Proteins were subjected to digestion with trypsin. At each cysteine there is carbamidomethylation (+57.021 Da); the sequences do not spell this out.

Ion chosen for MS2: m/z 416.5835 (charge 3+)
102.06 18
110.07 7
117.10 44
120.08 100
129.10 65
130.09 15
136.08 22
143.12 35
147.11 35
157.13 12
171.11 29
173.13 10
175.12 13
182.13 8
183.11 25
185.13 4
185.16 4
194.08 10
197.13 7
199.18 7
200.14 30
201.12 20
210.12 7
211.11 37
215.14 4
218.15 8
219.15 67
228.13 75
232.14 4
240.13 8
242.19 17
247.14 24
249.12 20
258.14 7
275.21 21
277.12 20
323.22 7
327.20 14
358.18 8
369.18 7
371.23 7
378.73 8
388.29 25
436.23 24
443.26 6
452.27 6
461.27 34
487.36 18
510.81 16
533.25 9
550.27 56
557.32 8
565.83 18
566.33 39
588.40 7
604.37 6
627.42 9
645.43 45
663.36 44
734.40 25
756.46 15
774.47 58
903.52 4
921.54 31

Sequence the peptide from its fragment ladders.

The precursor appears at m/z 416.5835 with charge 3+; its neutral mass is 1246.729 Da.

Beginning at water plus a proton (19.018), read the y ions from the C-terminus:
y1 147.11: +128.09 = K
y2 275.21: +128.10 = K
y3 388.29: +113.08 = L/I
y4 487.36: +99.07 = V
y5 588.40: +101.04 = T
y6 645.43: +57.03 = G
y7 774.47: +129.04 = E
y8 921.54: +147.07 = F
MH+ exceeds the last y ion by 326.20, corresponding to an unread stretch

b ions read from the N-terminal end; the starting point is a proton (1.007):
b2 228.13: +227.12 = possibly A + R, or L/I + N, or Q + V
b3 327.20: +99.07 = V

These steps get as far as {227.12}VFEGTVLKK, leaving the gaps open. L stands for leucine or isoleucine, which have the same mass.

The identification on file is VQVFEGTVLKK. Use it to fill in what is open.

227.12 = VQ (calculated 227.127)
Its calculated mass is 1246.729 Da, and the precursor gives 1246.729.

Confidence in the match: 99%
Labelled peaks: 120.08 = immonium F, 228.13 = b2, 219.15 = internal-VF-CO, 129.10 = y1-H2O, 774.47 = y7, 645.43 = y6, 566.33 = y10-NH3^2, 211.11 = b2-NH3, 147.11 = y1, 461.27 = y8^2, 921.54 = y8, 200.14 = a2, 183.11 = internal-TV-H2O, 388.29 = y3, 247.14 = internal-VF, 275.21 = y2, 249.12 = internal-FE-CO, 277.12 = internal-FE, 201.12 = internal-TV, 102.06 = immonium E, 487.36 = y4, 565.83 = y10-H2O^2, 242.19 = internal-LK, 510.81 = y9^2, 130.09 = y1-NH3, 756.46 = y7-H2O, 327.20 = b3, 173.13 = internal-TV-CO, 627.42 = y6-H2O, 378.73 = y7-H2O^2, 240.13 = internal-GTV-H2O, 588.40 = y5, 210.12 = b2-H2O, 371.23 = internal-GTVL, 323.22 = y6^2, 258.14 = internal-GTV, 452.27 = y8-H2O^2, 903.52 = y8-H2O